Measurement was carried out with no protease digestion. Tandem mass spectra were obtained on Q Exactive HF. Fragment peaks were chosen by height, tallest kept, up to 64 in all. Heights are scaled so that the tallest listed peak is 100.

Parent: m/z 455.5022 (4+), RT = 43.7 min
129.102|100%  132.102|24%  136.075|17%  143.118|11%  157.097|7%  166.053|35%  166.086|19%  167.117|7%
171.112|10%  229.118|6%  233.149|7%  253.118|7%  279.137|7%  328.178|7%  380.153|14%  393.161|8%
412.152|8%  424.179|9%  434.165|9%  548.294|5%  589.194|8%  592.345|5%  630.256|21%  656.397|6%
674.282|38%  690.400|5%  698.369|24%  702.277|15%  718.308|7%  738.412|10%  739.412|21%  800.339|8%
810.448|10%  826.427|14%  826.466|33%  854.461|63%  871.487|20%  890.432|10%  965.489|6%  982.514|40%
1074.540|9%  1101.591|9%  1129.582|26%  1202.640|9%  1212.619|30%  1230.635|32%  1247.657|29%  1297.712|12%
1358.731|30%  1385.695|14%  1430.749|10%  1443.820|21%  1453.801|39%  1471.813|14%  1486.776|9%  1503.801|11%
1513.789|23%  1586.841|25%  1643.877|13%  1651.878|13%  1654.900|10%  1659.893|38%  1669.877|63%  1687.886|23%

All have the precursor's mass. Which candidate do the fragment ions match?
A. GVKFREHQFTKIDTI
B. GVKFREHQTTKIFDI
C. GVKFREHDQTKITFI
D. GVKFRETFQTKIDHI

Answer: A
Matched b and y fragment ions: 13 for A, 6 for B, 4 for C and 4 for D.

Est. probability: 0.99
Matched peaks:
a2 129.10
y1 132.10
b2 157.10
internal ID 229.12
y2 233.15
b8^3+ 328.18
y6 690.40
a7 826.47
b7 854.46
b8-NH3 965.49
b8 982.51
a9 1101.59
b9 1129.58
a10 1202.64
b10-H2O 1212.62
b10 1230.64
b11 1358.73
a12 1443.82
b12-H2O 1453.80
b12 1471.81
b13 1586.84
a14 1659.89
b14-H2O 1669.88
b14 1687.89